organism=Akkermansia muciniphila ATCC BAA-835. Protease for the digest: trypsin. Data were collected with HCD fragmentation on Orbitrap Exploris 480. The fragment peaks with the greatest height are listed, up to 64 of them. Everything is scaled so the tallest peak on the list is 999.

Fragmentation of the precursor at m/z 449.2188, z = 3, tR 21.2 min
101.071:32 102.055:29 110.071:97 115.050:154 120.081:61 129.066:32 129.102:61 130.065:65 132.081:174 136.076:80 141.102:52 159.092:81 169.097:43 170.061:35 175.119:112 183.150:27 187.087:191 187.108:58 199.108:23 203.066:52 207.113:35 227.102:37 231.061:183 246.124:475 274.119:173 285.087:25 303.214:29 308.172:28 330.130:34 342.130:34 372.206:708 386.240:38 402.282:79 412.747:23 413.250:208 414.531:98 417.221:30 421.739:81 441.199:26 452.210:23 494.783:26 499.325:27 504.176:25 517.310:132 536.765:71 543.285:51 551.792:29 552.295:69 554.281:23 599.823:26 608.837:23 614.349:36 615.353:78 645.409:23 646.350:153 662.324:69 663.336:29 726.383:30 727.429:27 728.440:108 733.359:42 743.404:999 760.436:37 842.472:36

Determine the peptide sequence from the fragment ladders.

A neutral mass of 1344.635 Da follows from the precursor at m/z 449.2188 with charge 3+.

Reading from the C-terminal end, the y series starts at water plus a proton (19.018):
y1 175.119: +156.101 = R
y2 303.214: +128.095 = K
y3 402.282: +99.068 = V
y4 517.310: +115.028 = D
y5 646.350: +129.040 = E
y6 743.404: +97.054 = P
y7 842.472: +99.068 = V
Last y ion to whole peptide (MH+): 503.17 = an open gap

Starting from a proton (1.007), the b series reads from the N-terminus:
b2 274.119: +273.112 = a gap that fits S + W (order open)
b4 504.176: +230.057 = perhaps D + D

These steps get as far as <gap 273.112><gap 230.057>VPEDVKR, leaving the gaps open.

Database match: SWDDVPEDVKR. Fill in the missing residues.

- SW: calculated 273.111, observed 273.112
- DD: calculated 230.054, observed 230.057
Peptide mass: 1344.631 Da (calculated).

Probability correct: 99%
Assignments: 102.055: imm. E | 159.092: imm. W | 175.119: y(1)+ | 199.108: int(PE-CO) | 203.066: int(DD-CO) | 227.102: int(PE) | 231.061: int(DD) | 246.124: a(2)+ | 274.119: b(2)+ | 303.214: y(2)+ | 330.130: int(DDV) | 342.130: int(PED) | 372.206: y(6)++ | 402.282: y(3)+ | 421.739: y(7)++ | 441.199: int(DVPE) | 504.176: b(4)+ | 517.310: y(4)+ | 536.765: y(9)++ | 646.350: y(5)+ | 726.383: y(6)-NH3+ | 743.404: y(6)+ | 842.472: y(7)+